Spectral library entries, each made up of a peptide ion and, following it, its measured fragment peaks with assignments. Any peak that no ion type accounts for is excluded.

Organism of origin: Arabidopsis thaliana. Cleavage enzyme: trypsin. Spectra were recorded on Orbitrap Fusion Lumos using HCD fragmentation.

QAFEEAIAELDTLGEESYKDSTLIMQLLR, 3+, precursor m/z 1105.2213
m/z 172.108: 484 a2
m/z 175.118: 548 y1
m/z 182.092: 362 b2-H2O
m/z 200.102: 539 b2
m/z 277.118: 640 int FE
m/z 347.170: 596 b3
m/z 406.160: 379 int FEE
m/z 659.271: 363 b6-NH3
m/z 660.385: 615 y5
m/z 773.470: 474 y6
m/z 1049.046: 400 y18++
m/z 1049.546: 664 y18++ isotope
m/z 1074.630: 975 y9
m/z 1189.656: 999 y10
m/z 1227.619: 340 y21++
m/z 1263.138: 683 y22++
m/z 1317.750: 684 y11
m/z 1480.809: 391 y12
m/z 1567.844: 701 y13
m/z 1696.881: 407 y14
m/z 1882.950: 726 y16
Confidence: 99%